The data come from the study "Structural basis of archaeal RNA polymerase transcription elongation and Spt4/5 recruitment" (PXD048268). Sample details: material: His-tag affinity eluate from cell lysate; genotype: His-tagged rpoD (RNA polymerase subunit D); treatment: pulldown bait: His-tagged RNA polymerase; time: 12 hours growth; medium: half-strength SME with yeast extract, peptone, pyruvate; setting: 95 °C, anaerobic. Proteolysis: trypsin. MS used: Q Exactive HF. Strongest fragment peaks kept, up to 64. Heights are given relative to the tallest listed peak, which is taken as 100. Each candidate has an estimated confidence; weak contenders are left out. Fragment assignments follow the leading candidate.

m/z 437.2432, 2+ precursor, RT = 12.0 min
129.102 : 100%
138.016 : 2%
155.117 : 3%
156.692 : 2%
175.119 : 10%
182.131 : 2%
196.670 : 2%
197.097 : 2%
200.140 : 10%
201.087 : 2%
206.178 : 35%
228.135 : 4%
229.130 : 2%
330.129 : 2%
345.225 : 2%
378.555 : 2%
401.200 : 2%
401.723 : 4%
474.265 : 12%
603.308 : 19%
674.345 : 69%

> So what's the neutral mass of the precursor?
872.472 Da, calculated as (m/z − 1.00728) × 2.

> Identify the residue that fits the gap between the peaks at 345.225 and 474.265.
Difference 129.040, in line with glutamate (E) (residue mass 129.043).

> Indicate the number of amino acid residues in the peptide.
8 residues.

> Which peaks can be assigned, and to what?
175.119 [y1], 182.131 [b2-H2O], 200.140 [b2], 201.087 [int AE], 229.130 [y2-NH3], 330.129 [int AEE], 345.225 [y3], 401.723 [y7^2], 474.265 [y4], 603.308 [y5], 674.345 [y6]

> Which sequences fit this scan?
AKAEEVAR 0.99

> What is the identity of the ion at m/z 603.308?
The peak at m/z 603.308 is y5: the last 5 residues (EEVAR), charge 1+.

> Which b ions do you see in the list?
b2.